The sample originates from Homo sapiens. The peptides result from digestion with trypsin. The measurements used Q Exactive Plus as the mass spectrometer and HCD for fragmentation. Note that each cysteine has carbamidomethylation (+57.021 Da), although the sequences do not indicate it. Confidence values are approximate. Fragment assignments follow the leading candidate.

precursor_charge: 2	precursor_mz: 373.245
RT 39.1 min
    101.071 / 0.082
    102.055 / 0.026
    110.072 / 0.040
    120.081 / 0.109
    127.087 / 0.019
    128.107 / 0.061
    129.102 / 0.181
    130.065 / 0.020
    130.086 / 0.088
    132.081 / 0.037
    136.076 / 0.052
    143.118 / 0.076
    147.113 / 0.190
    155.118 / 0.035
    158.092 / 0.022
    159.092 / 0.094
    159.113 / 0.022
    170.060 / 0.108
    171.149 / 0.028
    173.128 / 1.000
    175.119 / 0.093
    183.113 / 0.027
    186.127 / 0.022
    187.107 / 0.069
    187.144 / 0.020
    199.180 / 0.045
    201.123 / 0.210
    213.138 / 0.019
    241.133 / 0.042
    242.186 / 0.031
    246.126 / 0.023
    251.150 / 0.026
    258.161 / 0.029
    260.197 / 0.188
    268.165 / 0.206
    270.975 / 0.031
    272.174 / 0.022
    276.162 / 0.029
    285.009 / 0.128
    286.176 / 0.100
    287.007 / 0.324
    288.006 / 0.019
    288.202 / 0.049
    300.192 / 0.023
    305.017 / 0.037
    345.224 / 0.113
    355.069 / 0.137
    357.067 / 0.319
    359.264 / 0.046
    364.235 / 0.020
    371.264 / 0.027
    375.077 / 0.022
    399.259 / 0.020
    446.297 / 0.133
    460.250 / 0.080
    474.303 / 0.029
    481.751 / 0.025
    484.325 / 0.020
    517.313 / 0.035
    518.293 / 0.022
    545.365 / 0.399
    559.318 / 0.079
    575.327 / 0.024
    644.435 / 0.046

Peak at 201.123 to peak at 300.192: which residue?
The gap is 99.069, which matches valine (V), residue mass 99.068.

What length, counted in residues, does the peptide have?
7 residues.

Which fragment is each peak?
[(147.113, "y1 +K"), (260.197, "y2 +L"), (359.264, "y3 +V"), (446.297, "y4 +S"), (545.365, "y5 +V"), (644.435, "y6 +V"), (201.123, "b2 +TV"), (300.192, "b3 +V"), (129.102, "y1-H2O"), (130.086, "y1-NH3"), (242.186, "y2-H2O"), (183.113, "b2-H2O"), (173.128, "a2"), (364.235, "p-H2O²⁺"), (159.113, "internal VS-CO"), (187.107, "internal VS"), (268.165, "internal VVS-H2O"), (286.176, "internal VVS"), (399.259, "internal VSVL")]

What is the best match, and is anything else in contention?
TVVSVLK
Est. probability: 99%

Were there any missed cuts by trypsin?
No missed cleavages.

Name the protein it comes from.
Polypeptide N-acetylgalactosaminyltransferase 2 (GALNT2, Q10471), residues 155 to 161.